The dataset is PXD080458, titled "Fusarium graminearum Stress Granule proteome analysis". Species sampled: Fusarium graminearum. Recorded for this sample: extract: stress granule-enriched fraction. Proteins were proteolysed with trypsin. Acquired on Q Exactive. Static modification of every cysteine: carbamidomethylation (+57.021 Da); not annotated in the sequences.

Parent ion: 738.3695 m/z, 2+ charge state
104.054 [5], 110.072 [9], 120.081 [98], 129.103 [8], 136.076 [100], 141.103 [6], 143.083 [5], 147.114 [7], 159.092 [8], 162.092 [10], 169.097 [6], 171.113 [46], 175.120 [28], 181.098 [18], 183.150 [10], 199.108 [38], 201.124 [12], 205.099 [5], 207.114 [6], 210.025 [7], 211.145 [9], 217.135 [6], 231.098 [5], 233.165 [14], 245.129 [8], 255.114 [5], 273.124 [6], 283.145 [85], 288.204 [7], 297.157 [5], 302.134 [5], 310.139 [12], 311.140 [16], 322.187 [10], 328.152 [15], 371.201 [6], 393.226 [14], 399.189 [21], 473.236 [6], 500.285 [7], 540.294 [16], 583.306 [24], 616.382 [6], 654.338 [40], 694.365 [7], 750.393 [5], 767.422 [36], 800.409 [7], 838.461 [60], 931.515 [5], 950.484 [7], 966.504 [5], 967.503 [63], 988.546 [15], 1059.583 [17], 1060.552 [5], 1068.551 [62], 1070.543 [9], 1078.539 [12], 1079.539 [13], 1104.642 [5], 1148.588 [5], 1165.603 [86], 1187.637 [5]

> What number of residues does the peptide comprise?
The peptide has 12 residues.

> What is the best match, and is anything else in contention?
YFPTQ(deam)ALNFAFR (99%)

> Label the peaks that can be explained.
120.081: Imm-F
136.076: Imm-Y
171.113: internal PT-CO
175.120: y(1)
181.098: internal PT-H2O
199.108: internal PT
217.135: internal FP-CO
231.098: internal TQ(deam)
245.129: internal FP
283.145: a(2)
302.134: internal TQ(deam)A
310.139: internal PTQ(deam)-H2O
311.140: b(2)
322.187: y(2)
328.152: internal PTQ(deam)
393.226: y(3)
399.189: internal PTQ(deam)A
540.294: y(4)
583.306: y(10)++
654.338: y(5)
750.393: y(6)-NH3
767.422: y(6)
838.461: y(7)
950.484: y(8)-NH3
967.503: y(8)
1068.551: y(9)
1165.603: y(10)

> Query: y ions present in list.
y1, y2, y3, y4, y5, y6, y7, y8, y9 and y10.

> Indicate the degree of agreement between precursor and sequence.
Calc. m/z 738.3695, error 0.0 ppm.

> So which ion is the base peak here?
The signal at m/z 136.076 corresponds to Imm-Y, namely the immonium ion of tyrosine.

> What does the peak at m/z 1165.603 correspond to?
m/z 1165.603 is y(10): the last 10 residues (PTQALNFAFR), charge 1+.